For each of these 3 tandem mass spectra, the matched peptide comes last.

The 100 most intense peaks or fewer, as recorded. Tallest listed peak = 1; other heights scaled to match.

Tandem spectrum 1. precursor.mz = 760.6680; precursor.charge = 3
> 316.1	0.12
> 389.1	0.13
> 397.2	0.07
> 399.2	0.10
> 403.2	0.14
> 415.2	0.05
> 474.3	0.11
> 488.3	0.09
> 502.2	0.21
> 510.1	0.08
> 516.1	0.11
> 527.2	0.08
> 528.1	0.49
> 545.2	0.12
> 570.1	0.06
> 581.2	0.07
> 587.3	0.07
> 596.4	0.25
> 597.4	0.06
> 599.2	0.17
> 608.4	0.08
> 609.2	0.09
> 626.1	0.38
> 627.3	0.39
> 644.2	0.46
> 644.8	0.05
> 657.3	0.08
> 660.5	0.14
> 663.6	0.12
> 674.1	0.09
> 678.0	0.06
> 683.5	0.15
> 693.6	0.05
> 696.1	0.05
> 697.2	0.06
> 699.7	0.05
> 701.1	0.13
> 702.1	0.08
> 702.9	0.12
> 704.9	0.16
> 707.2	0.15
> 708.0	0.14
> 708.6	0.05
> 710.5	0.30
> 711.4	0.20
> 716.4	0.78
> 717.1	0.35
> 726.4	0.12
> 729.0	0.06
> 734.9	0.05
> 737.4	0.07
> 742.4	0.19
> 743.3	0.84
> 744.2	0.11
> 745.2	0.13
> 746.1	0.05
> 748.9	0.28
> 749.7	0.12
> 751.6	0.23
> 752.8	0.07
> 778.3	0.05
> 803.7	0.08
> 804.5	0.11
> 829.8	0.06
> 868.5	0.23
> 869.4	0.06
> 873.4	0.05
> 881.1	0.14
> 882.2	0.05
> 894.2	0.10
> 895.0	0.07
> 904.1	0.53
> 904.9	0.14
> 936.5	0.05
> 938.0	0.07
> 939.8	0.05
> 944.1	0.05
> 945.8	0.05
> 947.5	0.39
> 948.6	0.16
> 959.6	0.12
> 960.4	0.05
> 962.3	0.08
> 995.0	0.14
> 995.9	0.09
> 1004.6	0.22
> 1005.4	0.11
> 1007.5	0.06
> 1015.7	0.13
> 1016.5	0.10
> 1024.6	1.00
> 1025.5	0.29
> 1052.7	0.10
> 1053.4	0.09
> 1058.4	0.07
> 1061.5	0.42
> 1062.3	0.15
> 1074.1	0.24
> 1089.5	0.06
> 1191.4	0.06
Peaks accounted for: 596.4: y10++ | 660.5: y11++ +K | 868.5: y15++ | 904.1: y16++ +A | 947.5: y17++ +S | 1004.6: y18++ +N | 1061.5: y19++ +N | 474.3: b5 | 674.1: b7 +AE | 1089.5: b11 | 829.8: b16++ | 1024.6: b19++ +EME | 1074.1: b20++ +V | 716.4: b20+++ | 527.2: b6-H2O | 528.1: b6-NH3 | 657.3: b7-NH3 | 743.3: b8-H2O | 873.4: b9-NH3 | 545.2: b6 or b11++ | 744.2: b8-H2O iso1
Rank 1: SANNSAESEAKPESKQEMEVD
Confidence: 99%
Mods: none
Calculated monoisotopic mass: 2278.9859 Da
Mass error: -1.7 ppm

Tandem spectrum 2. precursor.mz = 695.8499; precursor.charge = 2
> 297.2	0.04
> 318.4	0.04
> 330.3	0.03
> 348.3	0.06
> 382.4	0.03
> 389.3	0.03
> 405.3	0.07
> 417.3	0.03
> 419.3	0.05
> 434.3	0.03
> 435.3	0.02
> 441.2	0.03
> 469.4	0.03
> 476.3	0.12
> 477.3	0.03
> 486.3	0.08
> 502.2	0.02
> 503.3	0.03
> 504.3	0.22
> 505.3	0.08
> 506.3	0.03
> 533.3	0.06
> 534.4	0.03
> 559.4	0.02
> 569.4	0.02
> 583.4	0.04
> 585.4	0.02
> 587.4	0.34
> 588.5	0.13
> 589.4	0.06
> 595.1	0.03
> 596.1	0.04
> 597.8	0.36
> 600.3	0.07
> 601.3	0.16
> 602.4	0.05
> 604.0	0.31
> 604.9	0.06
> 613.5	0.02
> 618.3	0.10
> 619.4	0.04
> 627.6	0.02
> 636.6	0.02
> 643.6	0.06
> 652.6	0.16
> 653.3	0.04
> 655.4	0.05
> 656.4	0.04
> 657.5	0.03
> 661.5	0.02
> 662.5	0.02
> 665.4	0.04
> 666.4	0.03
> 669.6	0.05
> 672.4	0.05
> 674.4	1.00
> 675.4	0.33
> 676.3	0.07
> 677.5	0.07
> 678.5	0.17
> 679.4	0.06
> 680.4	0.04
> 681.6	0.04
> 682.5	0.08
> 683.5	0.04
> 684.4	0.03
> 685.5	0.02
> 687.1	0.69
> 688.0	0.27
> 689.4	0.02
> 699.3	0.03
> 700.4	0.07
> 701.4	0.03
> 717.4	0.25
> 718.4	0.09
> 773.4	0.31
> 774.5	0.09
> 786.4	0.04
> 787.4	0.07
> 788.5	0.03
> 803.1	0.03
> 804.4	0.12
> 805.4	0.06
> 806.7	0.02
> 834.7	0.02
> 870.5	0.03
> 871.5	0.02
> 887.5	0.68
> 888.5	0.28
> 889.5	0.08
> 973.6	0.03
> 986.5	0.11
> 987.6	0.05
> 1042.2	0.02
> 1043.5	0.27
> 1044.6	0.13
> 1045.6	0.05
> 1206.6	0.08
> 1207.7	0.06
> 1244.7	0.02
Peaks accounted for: 419.3: y4 | 587.4: y6 +PA | 674.4: y7 +S | 773.4: y8 +V | 887.5: y9 +N | 986.5: y10 +V | 1043.5: y11 +G | 1206.6: y12 +Y | 604.0: y12++ | 652.6: y13++ +P | 405.3: b4 | 504.3: b5 +V | 618.3: b6 +N | 717.4: b7 +V | 804.4: b8 +S | 1244.7: b13 | 569.4: y6-H2O | 486.3: b5-H2O | 600.3: b6-H2O | 601.3: b6-NH3 | 699.3: b7-H2O | 700.4: b7-NH3 | 786.4: b8-H2O | 787.4: b8-NH3 | 476.3: a5 | 689.4: a7 | 687.1: precursor-H2O++ | 505.3: b5 iso1 | 588.5: y6 iso1 | 602.4: b6-NH3 iso1 | 619.4: b6 iso1 | 675.4: y7 iso1 | 701.4: b7-NH3 iso1 | 718.4: b7 iso1 | 774.5: y8 iso1 | 788.5: b8-NH3 iso1 | 805.4: b8 iso1 | 888.5: y9 iso1 | 987.6: y10 iso1 | 1044.6: y11 iso1 | 1207.7: y12 iso1
Rank 1: SPYGVNVSPASNAK
Confidence: 99%
Mods: none
Calculated monoisotopic mass: 1389.6888 Da
Mass error: -2.6 ppm

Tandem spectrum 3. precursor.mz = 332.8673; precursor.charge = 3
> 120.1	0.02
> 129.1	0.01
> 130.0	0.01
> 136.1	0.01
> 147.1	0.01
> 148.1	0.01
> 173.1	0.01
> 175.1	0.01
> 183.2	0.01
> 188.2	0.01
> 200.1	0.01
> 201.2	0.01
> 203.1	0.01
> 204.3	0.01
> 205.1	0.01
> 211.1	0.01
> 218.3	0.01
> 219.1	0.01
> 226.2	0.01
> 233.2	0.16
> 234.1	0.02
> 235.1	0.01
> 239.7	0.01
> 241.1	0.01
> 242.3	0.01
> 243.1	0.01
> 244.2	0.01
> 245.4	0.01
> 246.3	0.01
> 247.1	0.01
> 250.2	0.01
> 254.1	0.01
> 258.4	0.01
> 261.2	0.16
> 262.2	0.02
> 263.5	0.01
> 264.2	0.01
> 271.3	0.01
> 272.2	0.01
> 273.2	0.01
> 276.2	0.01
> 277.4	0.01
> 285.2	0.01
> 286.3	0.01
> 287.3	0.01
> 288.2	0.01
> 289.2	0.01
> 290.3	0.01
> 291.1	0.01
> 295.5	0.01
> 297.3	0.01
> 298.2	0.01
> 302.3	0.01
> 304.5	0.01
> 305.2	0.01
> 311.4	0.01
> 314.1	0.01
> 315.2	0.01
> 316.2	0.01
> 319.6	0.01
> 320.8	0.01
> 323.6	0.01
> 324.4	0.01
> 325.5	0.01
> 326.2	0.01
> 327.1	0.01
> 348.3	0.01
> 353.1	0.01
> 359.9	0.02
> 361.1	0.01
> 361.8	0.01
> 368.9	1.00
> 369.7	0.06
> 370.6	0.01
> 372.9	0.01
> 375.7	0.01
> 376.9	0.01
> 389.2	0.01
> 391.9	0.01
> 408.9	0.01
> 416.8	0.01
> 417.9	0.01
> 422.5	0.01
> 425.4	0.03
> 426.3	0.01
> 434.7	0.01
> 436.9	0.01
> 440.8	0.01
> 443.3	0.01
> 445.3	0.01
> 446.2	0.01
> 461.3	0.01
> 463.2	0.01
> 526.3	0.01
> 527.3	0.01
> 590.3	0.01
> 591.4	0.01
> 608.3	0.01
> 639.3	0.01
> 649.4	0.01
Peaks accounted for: 368.9: y6++ | 425.4: y7++ +L | 261.2: b2 +FL | 233.2: a2
Rank 1: FLPLHLEK
Confidence: 90%
Mods: none
Calculated monoisotopic mass: 995.5804 Da
Mass error: -0.3 ppm
Protein's organism: Magallana gigas

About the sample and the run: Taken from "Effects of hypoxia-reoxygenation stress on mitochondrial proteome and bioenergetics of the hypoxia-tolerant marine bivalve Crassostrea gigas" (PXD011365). Taxonomy: Magallana gigas. Recorded for this sample: material: gill mitochondria; extract: phosphoprotein-enriched mitochondrial proteins. The sample was digested using trypsin. Expect fragment mass errors of up to 0.5 m/z.